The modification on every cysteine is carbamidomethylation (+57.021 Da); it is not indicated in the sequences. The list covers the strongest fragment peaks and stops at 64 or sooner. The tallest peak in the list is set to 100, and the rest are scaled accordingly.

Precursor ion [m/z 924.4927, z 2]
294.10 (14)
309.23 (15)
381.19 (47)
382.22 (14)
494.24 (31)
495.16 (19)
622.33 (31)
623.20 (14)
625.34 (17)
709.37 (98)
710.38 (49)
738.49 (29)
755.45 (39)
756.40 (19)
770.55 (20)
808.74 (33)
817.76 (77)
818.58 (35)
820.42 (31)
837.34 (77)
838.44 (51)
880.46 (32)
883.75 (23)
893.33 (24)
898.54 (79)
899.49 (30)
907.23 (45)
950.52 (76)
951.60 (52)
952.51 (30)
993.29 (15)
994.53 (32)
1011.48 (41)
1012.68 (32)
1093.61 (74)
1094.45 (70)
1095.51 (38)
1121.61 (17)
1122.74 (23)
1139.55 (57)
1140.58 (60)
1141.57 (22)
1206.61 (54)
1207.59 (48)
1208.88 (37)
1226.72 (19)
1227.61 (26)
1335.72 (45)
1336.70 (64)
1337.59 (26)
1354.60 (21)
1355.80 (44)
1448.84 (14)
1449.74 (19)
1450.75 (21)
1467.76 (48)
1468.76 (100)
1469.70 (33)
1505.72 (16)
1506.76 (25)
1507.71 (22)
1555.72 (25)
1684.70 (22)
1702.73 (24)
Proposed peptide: TLQGLEIE(me)LQSQLSM(ox)K
Chance of being right: 0.80
Close rivals: TIQGLEIE(me)LQSQLSM(ox)K (confidence 0.10)
Peak identities (top candidate): y2 (294.10), y3 (381.19), y4 (494.24), y5 (622.33), y5 isotope (623.20), b6-NH3 (625.34), y6 (709.37), y6 isotope (710.38), b7-NH3 (738.49), b7 (755.45), b7 isotope (756.40), y14++ (817.76), y7 (837.34), y7 isotope (838.44), b8-H2O (880.46), b8 (898.54), b8 isotope (899.49), y8 (950.52), y8 isotope (951.60), b9-NH3 (994.53), b9 (1011.48), y9 (1093.61), b10-H2O (1121.61), b10 (1139.55), y10 (1206.61), y10 isotope (1207.59), b11 (1226.72), y11 (1335.72), b12-H2O (1336.70), b12-H2O isotope (1337.59), b12 (1354.60), y12 (1448.84), b13-H2O (1449.74), b13-NH3 (1450.75), b13 (1467.76), y13 (1505.72)

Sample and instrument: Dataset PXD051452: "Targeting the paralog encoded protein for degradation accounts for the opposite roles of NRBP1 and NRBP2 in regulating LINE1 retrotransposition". The biological source of the sample is Homo sapiens. Conditions of this sample: strain: MCF-7; material: cells; extract: immunoprecipitate, in-gel trypsin digest. The digesting enzyme was trypsin. Fragment m/z values are accurate only to about 0.5.